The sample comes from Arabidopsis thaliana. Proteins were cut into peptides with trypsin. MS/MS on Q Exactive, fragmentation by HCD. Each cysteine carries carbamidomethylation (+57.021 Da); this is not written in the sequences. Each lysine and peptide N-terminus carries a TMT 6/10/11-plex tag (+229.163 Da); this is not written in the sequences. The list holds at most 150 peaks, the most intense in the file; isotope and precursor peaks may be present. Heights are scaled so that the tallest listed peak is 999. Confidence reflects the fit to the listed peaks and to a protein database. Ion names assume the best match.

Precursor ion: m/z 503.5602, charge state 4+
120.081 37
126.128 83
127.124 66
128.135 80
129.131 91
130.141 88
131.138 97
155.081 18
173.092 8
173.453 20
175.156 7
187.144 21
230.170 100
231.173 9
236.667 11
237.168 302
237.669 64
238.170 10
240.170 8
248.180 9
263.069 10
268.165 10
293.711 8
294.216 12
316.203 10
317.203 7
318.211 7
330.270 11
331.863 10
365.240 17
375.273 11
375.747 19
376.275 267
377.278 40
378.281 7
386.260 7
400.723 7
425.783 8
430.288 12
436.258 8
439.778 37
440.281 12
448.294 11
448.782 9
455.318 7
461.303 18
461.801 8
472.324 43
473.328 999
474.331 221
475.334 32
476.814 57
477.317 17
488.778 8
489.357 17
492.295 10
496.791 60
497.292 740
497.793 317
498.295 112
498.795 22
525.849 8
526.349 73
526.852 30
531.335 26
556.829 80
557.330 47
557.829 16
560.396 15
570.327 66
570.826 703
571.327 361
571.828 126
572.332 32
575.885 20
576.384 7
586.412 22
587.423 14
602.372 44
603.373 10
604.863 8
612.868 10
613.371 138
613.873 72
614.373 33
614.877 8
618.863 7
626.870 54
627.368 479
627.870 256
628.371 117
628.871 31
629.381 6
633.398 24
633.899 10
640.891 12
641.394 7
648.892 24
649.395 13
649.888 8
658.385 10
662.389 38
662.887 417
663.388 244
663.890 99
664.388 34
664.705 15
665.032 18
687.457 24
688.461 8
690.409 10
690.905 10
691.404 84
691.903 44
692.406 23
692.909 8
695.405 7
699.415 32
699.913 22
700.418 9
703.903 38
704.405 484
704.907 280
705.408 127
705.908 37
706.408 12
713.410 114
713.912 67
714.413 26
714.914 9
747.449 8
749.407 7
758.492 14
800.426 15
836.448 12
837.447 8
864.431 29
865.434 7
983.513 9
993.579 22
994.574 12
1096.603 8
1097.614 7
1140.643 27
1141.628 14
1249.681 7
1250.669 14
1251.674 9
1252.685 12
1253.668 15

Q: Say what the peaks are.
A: 376.275 (y1); 473.328 (y2); 237.168 (y2++); 586.412 (y3); 293.711 (y3++); 687.457 (y4); 758.492 (y5); 587.423 (b1); 294.216 (b1++); 375.747 (b2++); 439.778 (b3++); 993.579 (b4); 497.292 (b4++); 1140.643 (b5); 570.826 (b5++); 627.368 (b6++); 662.887 (b7++); 713.410 (b8++); 455.318 (y2-H2O); 703.903 (y10-H2O++); 488.778 (b4-NH3++); 704.405 (b8-H2O++); 155.081 (internal AT-H2O); 173.092 (internal AT); 120.081 (Imm-F); 230.170 (intact tag); 126.128 (tag reporter); 127.124 (tag reporter); 128.135 (tag reporter); 129.131 (tag reporter); 130.141 (tag reporter); 131.138 (tag reporter); 231.173 (intact tag iso1); 237.669 (y2++ iso1); 238.170 (y2++ iso2); 377.278 (y1 iso1); 378.281 (y1 iso2); 440.281 (b3++ iso1); 474.331 (y2 iso1); 475.334 (y2 iso2); 497.793 (b4++ iso1); 498.295 (b4++ iso2); 498.795 (b4++ iso3); 571.327 (b5++ iso1); 571.828 (b5++ iso2); 572.332 (b5++ iso3); 627.870 (b6++ iso1); 628.371 (b6++ iso2); 628.871 (b6++ iso3); 663.388 (b7++ iso1); 663.890 (b7++ iso2); 664.388 (b7++ iso3); 688.461 (y4 iso1); 704.907 (b8-H2O++ iso1); 705.408 (b8-H2O++ iso2); 705.908 (b8-H2O++ iso3); 713.912 (b8++ iso1); 714.413 (b8++ iso2); 714.914 (b8++ iso3); 994.574 (b4 iso1)

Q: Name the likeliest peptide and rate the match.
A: KYQDFIATLPK (prob. 0.99)

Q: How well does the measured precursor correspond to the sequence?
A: The calculated m/z comes out at 503.5603, for an error of -0.3 ppm.